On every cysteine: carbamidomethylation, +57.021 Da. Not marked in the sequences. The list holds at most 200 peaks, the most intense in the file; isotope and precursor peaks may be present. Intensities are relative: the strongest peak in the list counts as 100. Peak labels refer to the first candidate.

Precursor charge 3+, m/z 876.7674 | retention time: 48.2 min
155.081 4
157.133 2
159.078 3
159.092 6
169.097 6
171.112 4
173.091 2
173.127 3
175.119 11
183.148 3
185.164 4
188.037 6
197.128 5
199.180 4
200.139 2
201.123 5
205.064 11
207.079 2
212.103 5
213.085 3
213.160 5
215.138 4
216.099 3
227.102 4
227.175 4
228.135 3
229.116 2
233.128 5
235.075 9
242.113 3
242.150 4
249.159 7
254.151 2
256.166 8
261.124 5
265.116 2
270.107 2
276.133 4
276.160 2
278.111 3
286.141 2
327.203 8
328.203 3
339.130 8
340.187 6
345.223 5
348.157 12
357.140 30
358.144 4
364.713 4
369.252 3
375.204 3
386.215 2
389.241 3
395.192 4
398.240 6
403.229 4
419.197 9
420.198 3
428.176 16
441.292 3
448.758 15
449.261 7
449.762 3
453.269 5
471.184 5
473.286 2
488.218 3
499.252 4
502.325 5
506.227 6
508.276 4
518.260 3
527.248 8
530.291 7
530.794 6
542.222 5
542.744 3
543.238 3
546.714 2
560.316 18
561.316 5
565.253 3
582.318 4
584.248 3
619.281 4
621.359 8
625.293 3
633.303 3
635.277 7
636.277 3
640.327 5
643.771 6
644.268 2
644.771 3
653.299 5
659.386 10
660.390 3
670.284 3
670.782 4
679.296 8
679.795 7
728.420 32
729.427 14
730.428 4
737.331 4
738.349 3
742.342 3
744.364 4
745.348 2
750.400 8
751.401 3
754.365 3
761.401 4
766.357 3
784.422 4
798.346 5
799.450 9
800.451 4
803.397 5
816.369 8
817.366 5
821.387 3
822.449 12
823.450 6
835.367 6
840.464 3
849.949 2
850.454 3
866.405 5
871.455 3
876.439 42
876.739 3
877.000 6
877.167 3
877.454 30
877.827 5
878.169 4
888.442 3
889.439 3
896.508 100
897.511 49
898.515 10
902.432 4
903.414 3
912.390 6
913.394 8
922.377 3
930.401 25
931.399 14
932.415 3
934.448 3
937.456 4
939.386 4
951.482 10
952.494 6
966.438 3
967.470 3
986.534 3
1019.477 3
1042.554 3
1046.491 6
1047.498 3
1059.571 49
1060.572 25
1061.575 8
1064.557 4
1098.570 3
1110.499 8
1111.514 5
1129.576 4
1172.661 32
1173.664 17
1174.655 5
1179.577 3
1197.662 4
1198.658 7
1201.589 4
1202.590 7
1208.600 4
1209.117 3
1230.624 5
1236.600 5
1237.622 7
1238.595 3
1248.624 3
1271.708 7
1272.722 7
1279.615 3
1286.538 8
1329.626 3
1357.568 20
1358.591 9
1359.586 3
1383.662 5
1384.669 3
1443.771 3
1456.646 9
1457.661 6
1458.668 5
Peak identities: 276.160 -> y2, 389.241 -> y3, 502.325 -> y4, 728.420 -> y6, 364.713 -> y6^2, 799.450 -> y7, 896.508 -> y8, 448.758 -> y8^2, 1059.571 -> y9, 530.291 -> y9^2, 1172.661 -> y10, 1271.708 -> y11, 849.949 -> y16^2, 235.075 -> b2, 348.157 -> b3, 419.197 -> b4, 506.227 -> b5, 653.299 -> b6, 816.369 -> b7, 930.401 -> b8, 1286.538 -> b12, 1357.568 -> b13, 1456.646 -> b14, 1042.554 -> y9-NH3, 488.218 -> b5-H2O, 635.277 -> b6-H2O, 798.346 -> b7-H2O, 866.405 -> b8-CH4SO, 912.390 -> b8-H2O, 207.079 -> a2, 155.081 -> internal-PG, 159.078 -> internal-AS, 169.097 -> internal-PA, 171.112 -> internal-AV, 173.127 -> internal-SL-CO, 185.164 -> internal-VI-CO, 199.180 -> internal-LL-CO, 201.123 -> internal-SL, 212.103 -> internal-NP, 213.160 -> internal-VI, 227.102 -> internal-PE, 227.175 -> internal-LL, 233.128 -> internal-YP-CO, 242.113 -> internal-PGS, 261.124 -> internal-YP, 278.111 -> internal-YN, 286.141 -> internal-DAV, 340.187 -> internal-PEL, 357.140 -> internal-PGSD, 395.192 -> internal-PAPE, 428.176 -> internal-PGSDA, 453.269 -> internal-PELL, 508.276 -> internal-PAPEL, 527.248 -> internal-PGSDAV, 621.359 -> internal-PAPELL, 358.144 -> internal-PGSD isotope, 420.198 -> b4 isotope, 449.261 -> y8^2 isotope, 449.762 -> y8^2 2nd isotope, 530.794 -> y9^2 isotope, 636.277 -> b6-H2O isotope, 729.427 -> y6 isotope, 730.428 -> y6 2nd isotope, 800.451 -> y7 isotope, 817.366 -> b7 isotope, 850.454 -> y16^2 isotope, 897.511 -> y8 isotope, 898.515 -> y8 2nd isotope, 931.399 -> b8 isotope, 1060.572 -> y9 isotope, 1061.575 -> y9 2nd isotope, 1173.664 -> y10 isotope, 1272.722 -> y11 isotope, 1457.661 -> b14 isotope, 1458.668 -> b14 2nd isotope
Best match: M[Oxidation]SLASFYNPGSDAVIYPAPELLEK (leaning, 70%); alternatively M[Oxidation]SIASFYNPGSDAVIYPAPELLEK (doubtful, 30%)
Leucine and isoleucine cannot be told apart here.

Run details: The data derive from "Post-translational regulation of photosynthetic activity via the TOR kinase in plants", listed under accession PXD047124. The analysed material came from Nicotiana benthamiana. Sample details: material: leaf; treatment: biotin labelling; time: 30 min; extract: streptavidin enrichment of biotinylated proteins. Protein digestion was performed with trypsin. The peptide ions were fragmented by HCD; the mass spectrometer was Q Exactive.